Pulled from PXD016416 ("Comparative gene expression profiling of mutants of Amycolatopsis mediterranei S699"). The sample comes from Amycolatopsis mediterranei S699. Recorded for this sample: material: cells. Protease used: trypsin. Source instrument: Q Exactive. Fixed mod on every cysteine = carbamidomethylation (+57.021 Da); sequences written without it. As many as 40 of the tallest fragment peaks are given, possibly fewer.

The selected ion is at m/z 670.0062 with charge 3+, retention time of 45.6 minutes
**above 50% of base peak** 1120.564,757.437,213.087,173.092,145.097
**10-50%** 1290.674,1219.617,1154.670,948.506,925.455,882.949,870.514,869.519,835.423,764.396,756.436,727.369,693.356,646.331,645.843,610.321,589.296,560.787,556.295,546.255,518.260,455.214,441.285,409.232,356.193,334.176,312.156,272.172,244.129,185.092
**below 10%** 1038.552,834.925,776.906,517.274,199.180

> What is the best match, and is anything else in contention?
TAAPDVYAVGDIAAHFHPR
Match probability: 0.99
Close rivals: none

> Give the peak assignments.
145.097 is a2, 173.092 is b2, 185.092 is internal PD-28, 213.087 is internal PD, 244.129 is b3, 272.172 is y2, 312.156 is internal PDV, 334.176 is internal VYA, 409.232 is y3, 546.255 is internal PDVYA, 556.295 is y4, 560.787 is y10^2+, 610.321 is y11^2+, 645.843 is y12^2+, 693.356 is y5, 727.369 is y13^2+, 764.396 is y6, 776.906 is y14^2+, 835.423 is y7, 882.949 is y16^2+, 948.506 is y8, 1120.564 is y10, 1219.617 is y11, 1290.674 is y12

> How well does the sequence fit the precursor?
The calculated m/z equals 670.0060; accordingly, the error equals +0.3 ppm.

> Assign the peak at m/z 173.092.
The signal at m/z 173.092 is annotated b2: the first 2 residues (TA), charge 1+.

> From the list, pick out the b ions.
b2 and b3.

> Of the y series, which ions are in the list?
y2, y3, y4, y5, y6, y7, y8, y10, y11, y12, y13, y14 and y16.